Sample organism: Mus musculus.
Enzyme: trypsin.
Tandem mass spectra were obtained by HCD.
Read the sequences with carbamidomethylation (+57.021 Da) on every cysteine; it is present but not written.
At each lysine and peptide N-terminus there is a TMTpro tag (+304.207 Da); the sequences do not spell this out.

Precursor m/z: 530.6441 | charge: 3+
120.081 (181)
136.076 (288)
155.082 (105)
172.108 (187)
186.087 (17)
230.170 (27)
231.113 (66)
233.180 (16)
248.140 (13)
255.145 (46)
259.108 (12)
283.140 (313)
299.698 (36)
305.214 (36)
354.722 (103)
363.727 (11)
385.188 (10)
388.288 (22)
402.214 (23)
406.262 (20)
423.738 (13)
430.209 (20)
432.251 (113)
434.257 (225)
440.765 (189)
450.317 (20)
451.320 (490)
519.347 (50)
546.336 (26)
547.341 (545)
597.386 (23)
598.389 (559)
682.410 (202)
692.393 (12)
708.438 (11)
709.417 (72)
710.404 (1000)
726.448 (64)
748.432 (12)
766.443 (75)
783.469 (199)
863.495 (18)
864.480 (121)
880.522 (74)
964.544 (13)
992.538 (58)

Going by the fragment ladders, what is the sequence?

Precursor m/z 530.6441, charge 3+, neutral mass 1588.910 Da.

y series, C-terminal residue first, counted from water plus a proton (19.018):
y1 451.320: +432.302 = K(+304.21)
y2 598.389: +147.069 = F
y3 726.448: +128.059 = Q
y4 783.469: +57.021 = G
y5 880.522: +97.053 = P
The whole peptide (MH+) lies 709.40 above the last y ion, matching a stretch that the mass alone does not identify

b ions: N-terminus first, starting mass one proton (1.007):
b1 434.257: +433.250 = E with the terminal +304.21
b2 547.341: +113.084 = L/I
b3 710.404: +163.063 = Y
b5 864.480: +154.076 = tentatively G + P, order unknown
b6 992.538: +128.058 = Q
MH+ minus water minus the last b ion: 579.37 = tentatively F + K(+304.21), order unknown

Result: ELYPGQFK, 1588.911 Da (calculated). The mass differences alone cannot distinguish L from I.

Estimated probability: 99%
Interpreted peaks:
120.081: imm. F
136.076: imm. Y
155.082: int. PG
186.087: int. GQ
283.140: int. PGQ
299.698: y2^2+
305.214: cleaved tag
363.727: y3^2+
406.262: a1
430.209: int. PGQF
432.251: y5-17^2+
434.257: b1
440.765: y5^2+
451.320: y1
519.347: a2
547.341: b2
598.389: y2
682.410: a3
692.393: b3-18
708.438: y3-18
709.417: y3-17
710.404: b3
726.448: y3
766.443: y4-17
783.469: y4
863.495: y5-17
864.480: b5
880.522: y5
964.544: a6
992.538: b6